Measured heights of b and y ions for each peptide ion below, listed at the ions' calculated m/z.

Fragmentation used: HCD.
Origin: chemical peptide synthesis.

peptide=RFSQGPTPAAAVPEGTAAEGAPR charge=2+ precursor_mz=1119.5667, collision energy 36
175.119|200 "y1+"
272.172|340 "y2+"
343.209|70 "y3+"
391.209|70 "b3+"
400.230|999 "y4+"
519.267|140 "b4+"
529.273|120 "y5+"
542.780|90 "b11++"
576.289|90 "b5+"
671.347|70 "y7+"
774.389|140 "b7+"
829.416|519 "y9+"
942.479|60 "b9+"
1013.516|70 "b10+"
1055.512|599 "y11+"
1084.553|260 "b11+"
1154.580|110 "y12+"
1183.622|579 "b12+"
1225.617|130 "y13+"
1296.654|90 "y14+"
1367.691|50 "y15+"
1409.717|180 "b14+"
1464.744|230 "y16+"
1466.739|80 "b15+"
1662.845|90 "y18+"
1719.866|110 "y19+"
1838.903|80 "b19+"
1895.925|60 "b20+"

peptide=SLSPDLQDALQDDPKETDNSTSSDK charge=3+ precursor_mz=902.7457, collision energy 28
147.113|50 "y1+"
201.123|589 "b2+"
262.140|50 "y2+"
288.155|240 "b3+"
349.172|70 "y3+"
385.208|60 "b4+"
436.204|90 "y4+"
537.251|40 "y5+"
606.273|100 "y11++"
624.284|50 "y6+"
654.799|999 "y12++"
712.313|50 "y13++"
738.326|180 "y7+"
769.826|80 "y14++"
833.856|70 "y15++"
853.353|60 "y8+"
890.398|170 "y16++"
925.916|200 "y17++"
927.442|30 "b9+"
954.401|150 "y9+"
983.430|370 "y18++"
984.955|60 "b18++"
1047.459|280 "y19++"
1083.444|190 "y10+"
1104.001|260 "y20++"
1161.514|200 "y21++"
1210.041|410 "y22++"
1211.539|160 "y11+"
1253.557|180 "y23++"
1308.591|579 "y12+"
1423.618|60 "y13+"
1538.645|60 "y14+"
1666.704|40 "y15+"

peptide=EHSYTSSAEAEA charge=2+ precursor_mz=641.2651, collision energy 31
219.098|262 "y2+"
267.109|214 "b2+"
290.135|190 "y3+"
354.141|119 "b3+"
396.662|24 "b7++"
419.177|24 "y4+"
432.180|143 "b8++"
490.214|24 "y5+"
496.701|476 "b9++"
517.204|119 "b4+"
532.220|119 "b10++"
618.252|166 "b5+"
705.284|166 "b6+"
792.316|238 "b7+"
863.353|547 "b8+"
992.396|999 "b9+"
1063.433|500 "b10+"